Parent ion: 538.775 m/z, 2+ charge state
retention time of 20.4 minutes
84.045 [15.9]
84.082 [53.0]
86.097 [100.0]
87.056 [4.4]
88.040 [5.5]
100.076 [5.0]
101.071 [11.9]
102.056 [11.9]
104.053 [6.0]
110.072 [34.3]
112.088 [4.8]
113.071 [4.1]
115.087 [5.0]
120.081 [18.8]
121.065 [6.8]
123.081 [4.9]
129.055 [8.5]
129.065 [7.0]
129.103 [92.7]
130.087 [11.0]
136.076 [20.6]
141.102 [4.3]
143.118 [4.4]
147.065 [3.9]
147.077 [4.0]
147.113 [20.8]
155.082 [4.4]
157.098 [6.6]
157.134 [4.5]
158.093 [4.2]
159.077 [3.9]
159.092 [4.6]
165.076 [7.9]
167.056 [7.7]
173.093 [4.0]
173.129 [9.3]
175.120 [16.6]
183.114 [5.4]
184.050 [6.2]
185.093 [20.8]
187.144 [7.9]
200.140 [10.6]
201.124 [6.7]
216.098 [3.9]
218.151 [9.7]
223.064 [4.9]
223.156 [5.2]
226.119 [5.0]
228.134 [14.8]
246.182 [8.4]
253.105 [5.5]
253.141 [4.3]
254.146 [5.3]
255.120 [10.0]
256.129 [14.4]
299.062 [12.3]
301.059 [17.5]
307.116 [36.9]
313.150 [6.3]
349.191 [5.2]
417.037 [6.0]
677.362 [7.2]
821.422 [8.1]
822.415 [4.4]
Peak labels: 84.082 imm. K-NH3; 86.097 imm. L/I; 100.076 a1; 104.053 imm. M; 129.103 y1-H2O; 130.087 y1-NH3; 147.113 y1; 157.098 a2; 185.093 b2; 200.140 y2-H2O; 201.124 y2-NH3; 216.098 int(AGS); 218.151 y2; 228.134 a3; 256.129 b3; 313.150 b4; 349.191 y3; 677.362 y7; 821.422 y9
Proposed peptide: [Formyl]-VGAGSGGTLMAK (0.90)
Modifications: formylation on the N-terminus | Calculated mass: 1075.5332 Da | Explained intensity: 51% | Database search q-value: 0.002 | Source protein: Peptidoglycan-associated protein (pal, A0A0K2GHI3) | Residues: 101-112 | Order not fixed by the main ion series: V1-G2, G6-L9

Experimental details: Sample: Nitrospira moscoviensis. Recorded for this sample: strain: M-1; genome: NZ_CP011801.1; material: cells; medium: NOB mineral salts medium with nitrite; setting: membrane bioreactor, steady state; extract: membrane protein fraction (DDM solubilised). The proteins had been digested by trypsin. Recorded on Q Exactive.